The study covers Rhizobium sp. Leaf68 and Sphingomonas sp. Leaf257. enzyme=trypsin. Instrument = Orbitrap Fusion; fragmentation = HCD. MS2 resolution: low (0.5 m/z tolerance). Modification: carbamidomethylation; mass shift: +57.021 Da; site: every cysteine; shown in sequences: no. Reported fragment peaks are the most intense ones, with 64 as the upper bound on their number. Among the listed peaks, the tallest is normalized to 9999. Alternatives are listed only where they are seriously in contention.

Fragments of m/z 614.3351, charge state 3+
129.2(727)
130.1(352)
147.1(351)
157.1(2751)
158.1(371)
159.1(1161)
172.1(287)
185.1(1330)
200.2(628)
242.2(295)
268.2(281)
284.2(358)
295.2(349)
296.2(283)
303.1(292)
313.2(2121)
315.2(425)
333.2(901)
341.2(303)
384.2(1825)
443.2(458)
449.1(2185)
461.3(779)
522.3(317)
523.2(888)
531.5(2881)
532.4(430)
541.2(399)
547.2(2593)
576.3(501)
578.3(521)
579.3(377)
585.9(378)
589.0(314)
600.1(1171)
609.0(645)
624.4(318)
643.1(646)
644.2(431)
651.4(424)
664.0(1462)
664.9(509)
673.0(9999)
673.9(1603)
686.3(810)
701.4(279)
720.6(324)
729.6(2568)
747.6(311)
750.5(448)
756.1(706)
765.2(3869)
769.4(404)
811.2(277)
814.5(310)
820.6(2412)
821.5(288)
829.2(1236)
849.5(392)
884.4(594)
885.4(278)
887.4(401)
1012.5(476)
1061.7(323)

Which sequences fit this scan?
ALQAIPADLRTDDKWK
Probability correct: 99%

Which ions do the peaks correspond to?
  147.1 y1+
  157.1 a2+
  159.1 imm(W)
  185.1 b2+
  295.2 b3-H2O+
  313.2 b3+
  315.2 y2-H2O+
  333.2 y2+
  384.2 b4+
  449.1 y11+++
  461.3 y3+
  531.5 y8++
  589.0 y9++
  664.0 y11-H2O++
  673.0 y11++
  729.6 y12++
  765.2 y13++
  829.2 y14++
  1061.7 y8+

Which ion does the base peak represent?
The ion observed at m/z 673.0 is y11++. It represents the last 11 residues (PADLRTDDKWK), charge 2+.